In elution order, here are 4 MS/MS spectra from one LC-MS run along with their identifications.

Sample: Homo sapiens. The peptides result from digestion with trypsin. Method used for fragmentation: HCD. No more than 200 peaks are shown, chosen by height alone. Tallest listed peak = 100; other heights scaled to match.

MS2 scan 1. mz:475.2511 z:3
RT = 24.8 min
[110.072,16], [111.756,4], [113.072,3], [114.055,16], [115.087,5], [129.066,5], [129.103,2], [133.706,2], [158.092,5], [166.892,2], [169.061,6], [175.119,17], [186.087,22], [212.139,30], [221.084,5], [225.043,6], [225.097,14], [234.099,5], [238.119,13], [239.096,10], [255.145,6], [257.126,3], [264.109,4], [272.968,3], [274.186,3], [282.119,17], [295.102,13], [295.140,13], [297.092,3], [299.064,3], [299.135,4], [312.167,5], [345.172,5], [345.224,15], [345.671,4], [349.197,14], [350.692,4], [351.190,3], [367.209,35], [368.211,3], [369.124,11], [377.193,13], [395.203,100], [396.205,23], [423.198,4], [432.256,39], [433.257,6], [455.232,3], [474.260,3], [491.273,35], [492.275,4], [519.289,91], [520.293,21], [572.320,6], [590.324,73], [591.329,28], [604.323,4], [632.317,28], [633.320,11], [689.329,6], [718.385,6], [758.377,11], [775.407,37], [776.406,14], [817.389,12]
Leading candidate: HSGIPR(+0.98)GQASSAVR
Confidence: near certain
Competing matches: none close
Formula: C58H98N22O20; Protein's organism: Homo sapiens
Peak identities:
m/z 110.072: Imm-H
m/z 158.092: y1-NH3
m/z 175.119: y1
m/z 186.087: internal GQ
m/z 225.097: b2
m/z 255.145: internal PR(+0.98)
m/z 257.126: internal GQA
m/z 264.109: b3-H2O
m/z 274.186: y2
m/z 282.119: b3
m/z 312.167: internal PR(+0.98)G
m/z 345.172: b7-NH3++
m/z 345.224: y3
m/z 345.671: b7-NH3++ isotope
m/z 350.692: y7-H2O++
m/z 351.190: y7-H2O++ isotope
m/z 367.209: a4
m/z 368.211: a4 isotope
m/z 377.193: b4-H2O
m/z 395.203: b4
m/z 396.205: b4 isotope
m/z 432.256: y4
m/z 433.257: y4 isotope
m/z 519.289: y5
m/z 520.293: y5 isotope
m/z 572.320: y6-H2O
m/z 590.324: y6
m/z 591.329: y6 isotope
m/z 632.317: b6-NH3
m/z 633.320: b6-NH3 isotope
m/z 689.329: b7-NH3
m/z 718.385: y7
m/z 758.377: y8-NH3
m/z 775.407: y8
m/z 776.406: y8 isotope
m/z 817.389: b8-NH3

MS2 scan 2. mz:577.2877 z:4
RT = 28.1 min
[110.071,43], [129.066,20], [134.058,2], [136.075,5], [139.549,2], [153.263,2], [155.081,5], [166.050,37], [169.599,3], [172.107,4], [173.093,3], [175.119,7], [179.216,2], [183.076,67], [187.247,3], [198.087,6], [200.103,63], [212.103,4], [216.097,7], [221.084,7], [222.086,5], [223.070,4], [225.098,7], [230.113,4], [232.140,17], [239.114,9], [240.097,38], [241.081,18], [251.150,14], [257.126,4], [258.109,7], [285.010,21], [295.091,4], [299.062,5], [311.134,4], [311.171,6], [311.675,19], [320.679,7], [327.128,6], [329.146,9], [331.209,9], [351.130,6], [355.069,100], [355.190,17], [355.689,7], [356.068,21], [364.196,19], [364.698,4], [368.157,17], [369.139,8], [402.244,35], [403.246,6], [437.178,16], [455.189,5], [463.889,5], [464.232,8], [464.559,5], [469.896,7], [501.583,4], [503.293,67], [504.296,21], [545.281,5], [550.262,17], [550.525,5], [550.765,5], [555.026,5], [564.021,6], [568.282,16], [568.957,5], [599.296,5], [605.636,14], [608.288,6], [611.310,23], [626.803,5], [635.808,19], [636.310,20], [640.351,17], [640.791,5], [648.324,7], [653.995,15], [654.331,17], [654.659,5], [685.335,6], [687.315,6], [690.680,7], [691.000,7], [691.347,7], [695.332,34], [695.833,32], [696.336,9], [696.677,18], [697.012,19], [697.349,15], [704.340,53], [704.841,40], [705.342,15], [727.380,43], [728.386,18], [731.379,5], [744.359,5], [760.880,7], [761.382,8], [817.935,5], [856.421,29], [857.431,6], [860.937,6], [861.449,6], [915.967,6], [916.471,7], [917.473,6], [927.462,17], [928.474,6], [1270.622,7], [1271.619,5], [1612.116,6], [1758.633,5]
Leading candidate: AQEQQSLIHTNQAESHTAVGR via the M+1 peak
Confidence: very likely
Competing matches: none close
Formula: C94H153N33O35; Protein's organism: Homo sapiens
Peak identities:
m/z 110.071: Imm-H
m/z 155.081: internal TA-H2O
m/z 172.107: a2
m/z 173.093: internal TA
m/z 175.119: y1
m/z 183.076: b2-NH3
m/z 198.087: internal QS-H2O
m/z 200.103: b2
m/z 216.097: internal QS
m/z 225.098: internal SH
m/z 230.113: internal QE-CO
m/z 232.140: y2
m/z 239.114: internal HT
m/z 240.097: internal QE-H2O
m/z 251.150: internal IH
m/z 257.126: internal QQ
m/z 258.109: internal QE
m/z 311.134: b3-H2O
m/z 311.675: y6-H2O++
m/z 320.679: y6++
m/z 329.146: b3
m/z 331.209: y3
m/z 355.190: y7-H2O++
m/z 355.689: y7-H2O++ isotope
m/z 364.196: y7++
m/z 364.698: y7++ isotope
m/z 402.244: y4
m/z 403.246: y4 isotope
m/z 455.189: internal ESHT
m/z 464.232: y9++
m/z 469.896: y13+++
m/z 503.293: y5
m/z 504.296: y5 isotope
m/z 545.281: y15+++
m/z 626.803: y12-H2O++
m/z 635.808: y12++
m/z 636.310: y12++ isotope
m/z 640.351: y6
m/z 695.332: y13-H2O++
m/z 695.833: y13-H2O++ isotope
m/z 696.336: y13-H2O++ 2nd isotope
m/z 704.340: y13++
m/z 704.841: y13++ isotope
m/z 705.342: y13++ 2nd isotope
m/z 727.380: y7
m/z 728.386: y7 isotope
m/z 760.880: y14++
m/z 761.382: y14++ isotope
m/z 856.421: y8
m/z 857.431: y8 isotope
m/z 860.937: y16++
m/z 915.967: y17-H2O++
m/z 916.471: y17-H2O++ isotope
m/z 927.462: y9
m/z 1270.622: y12
m/z 1271.619: y12 isotope

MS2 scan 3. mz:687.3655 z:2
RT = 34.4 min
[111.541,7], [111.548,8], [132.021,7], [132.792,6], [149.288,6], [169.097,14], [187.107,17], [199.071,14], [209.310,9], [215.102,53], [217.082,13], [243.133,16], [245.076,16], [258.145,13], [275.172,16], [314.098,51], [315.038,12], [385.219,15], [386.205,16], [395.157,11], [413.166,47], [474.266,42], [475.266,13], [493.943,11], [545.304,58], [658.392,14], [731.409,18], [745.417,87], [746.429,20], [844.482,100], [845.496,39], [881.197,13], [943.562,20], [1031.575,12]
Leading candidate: VN(+0.98)ESVVSIAAQQK
Confidence: near certain
Competing matches: none close
Formula: C58H100N16O22; Protein's organism: Homo sapiens
Peak identities:
m/z 187.107: a2
m/z 199.071: internal ES-H2O
m/z 215.102: b2
m/z 217.082: internal ES
m/z 245.076: internal N(+0.98)E
m/z 258.145: y2-NH3
m/z 275.172: y2
m/z 385.219: y3-H2O
m/z 386.205: y3-NH3
m/z 413.166: b4-H2O
m/z 474.266: y4
m/z 475.266: y4 isotope
m/z 545.304: y5
m/z 658.392: y6
m/z 745.417: y7
m/z 844.482: y8
m/z 943.562: y9

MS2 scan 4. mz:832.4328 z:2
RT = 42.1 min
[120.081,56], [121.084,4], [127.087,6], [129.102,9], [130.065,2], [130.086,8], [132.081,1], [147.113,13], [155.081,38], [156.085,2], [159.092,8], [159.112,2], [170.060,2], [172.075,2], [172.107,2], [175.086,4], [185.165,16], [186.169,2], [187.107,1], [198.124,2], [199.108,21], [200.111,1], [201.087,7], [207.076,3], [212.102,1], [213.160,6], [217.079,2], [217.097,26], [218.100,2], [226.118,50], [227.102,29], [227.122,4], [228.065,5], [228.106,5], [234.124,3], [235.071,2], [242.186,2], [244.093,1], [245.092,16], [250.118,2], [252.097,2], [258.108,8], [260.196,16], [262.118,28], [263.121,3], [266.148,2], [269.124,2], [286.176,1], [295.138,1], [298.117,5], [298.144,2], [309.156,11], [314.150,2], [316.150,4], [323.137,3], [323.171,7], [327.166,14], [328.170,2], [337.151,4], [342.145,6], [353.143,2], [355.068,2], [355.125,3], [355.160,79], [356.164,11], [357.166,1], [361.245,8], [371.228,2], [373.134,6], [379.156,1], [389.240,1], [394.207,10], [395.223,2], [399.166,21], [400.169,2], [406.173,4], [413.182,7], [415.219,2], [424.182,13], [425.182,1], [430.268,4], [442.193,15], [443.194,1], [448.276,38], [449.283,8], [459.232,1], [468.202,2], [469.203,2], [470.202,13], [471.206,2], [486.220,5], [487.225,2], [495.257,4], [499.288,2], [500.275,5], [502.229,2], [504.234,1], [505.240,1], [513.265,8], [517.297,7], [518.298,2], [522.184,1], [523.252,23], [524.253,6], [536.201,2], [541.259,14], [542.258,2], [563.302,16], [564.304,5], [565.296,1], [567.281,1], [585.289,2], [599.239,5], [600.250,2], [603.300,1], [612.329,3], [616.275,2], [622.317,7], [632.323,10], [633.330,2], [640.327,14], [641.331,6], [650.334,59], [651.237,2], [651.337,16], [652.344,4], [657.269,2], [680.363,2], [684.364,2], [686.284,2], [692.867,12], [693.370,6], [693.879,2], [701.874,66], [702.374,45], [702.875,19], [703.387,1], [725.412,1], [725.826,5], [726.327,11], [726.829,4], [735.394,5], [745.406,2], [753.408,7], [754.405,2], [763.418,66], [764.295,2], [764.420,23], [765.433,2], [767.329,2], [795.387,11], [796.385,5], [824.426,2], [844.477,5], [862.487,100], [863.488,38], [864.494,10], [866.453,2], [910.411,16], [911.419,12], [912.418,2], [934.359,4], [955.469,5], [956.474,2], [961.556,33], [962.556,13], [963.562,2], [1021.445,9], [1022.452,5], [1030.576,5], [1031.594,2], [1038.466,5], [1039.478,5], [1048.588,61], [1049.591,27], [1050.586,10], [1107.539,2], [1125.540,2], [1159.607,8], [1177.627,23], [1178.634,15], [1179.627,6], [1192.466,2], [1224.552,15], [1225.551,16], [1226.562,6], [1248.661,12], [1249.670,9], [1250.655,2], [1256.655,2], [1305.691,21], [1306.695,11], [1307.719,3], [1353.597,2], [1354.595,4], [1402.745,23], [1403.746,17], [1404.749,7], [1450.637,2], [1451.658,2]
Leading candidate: FNPGAESVVLSN(+0.98)STLK
Confidence: near certain
Competing matches: none close
Formula: C73H118N18O26; Protein's organism: Homo sapiens
Peak identities:
m/z 120.081: Imm-F
m/z 121.084: Imm-F isotope
m/z 127.087: internal PG-CO
m/z 129.102: y1-H2O
m/z 130.086: y1-NH3
m/z 147.113: y1
m/z 155.081: internal PG
m/z 156.085: internal PG isotope
m/z 159.112: internal SV-CO
m/z 185.165: internal VL-CO
m/z 186.169: internal VL-CO isotope
m/z 187.107: internal SV
m/z 201.087: internal AE
m/z 212.102: internal NP
m/z 213.160: internal VL
m/z 217.079: internal ES
m/z 226.118: internal PGA
m/z 227.122: internal PGA isotope
m/z 234.124: a2
m/z 242.186: y2-H2O
m/z 245.092: b2-NH3
m/z 258.108: internal GAE
m/z 260.196: y2
m/z 262.118: b2
m/z 263.121: b2 isotope
m/z 269.124: internal NPG
m/z 286.176: internal SVV
m/z 316.150: internal ESV
m/z 342.145: b3-NH3
m/z 355.160: internal PGAE
m/z 356.164: internal PGAE isotope
m/z 357.166: internal PGAE 2nd isotope
m/z 361.245: y3
m/z 399.166: b4-NH3
m/z 400.169: b4-NH3 isotope
m/z 415.219: internal ESVV
m/z 430.268: y4-H2O
m/z 442.193: internal PGAES
m/z 443.194: internal PGAES isotope
m/z 448.276: y4
m/z 449.283: y4 isotope
m/z 470.202: b5-NH3
m/z 471.206: b5-NH3 isotope
m/z 541.259: internal PGAESV
m/z 542.258: internal PGAESV isotope
m/z 563.302: y5
m/z 564.304: y5 isotope
m/z 599.239: b6-NH3
m/z 616.275: b6
m/z 632.323: y6-H2O
m/z 633.330: y6-H2O isotope
m/z 650.334: y6
m/z 651.337: y6 isotope
m/z 652.344: y6 2nd isotope
m/z 692.867: y14-H2O++
m/z 693.370: y14-H2O++ isotope
m/z 701.874: y14++
m/z 702.374: y14++ isotope
m/z 702.875: y14++ 2nd isotope
m/z 745.406: y7-H2O
m/z 763.418: y7
m/z 764.420: y7 isotope
m/z 844.477: y8-H2O
m/z 862.487: y8
m/z 863.488: y8 isotope
m/z 864.494: y8 2nd isotope
m/z 961.556: y9
m/z 962.556: y9 isotope
m/z 963.562: y9 2nd isotope
m/z 1030.576: y10-H2O
m/z 1048.588: y10
m/z 1049.591: y10 isotope
m/z 1050.586: y10 2nd isotope
m/z 1159.607: y11-H2O
m/z 1177.627: y11
m/z 1178.634: y11 isotope
m/z 1179.627: y11 2nd isotope
m/z 1248.661: y12
m/z 1249.670: y12 isotope
m/z 1305.691: y13
m/z 1306.695: y13 isotope
m/z 1402.745: y14
m/z 1403.746: y14 isotope
m/z 1404.749: y14 2nd isotope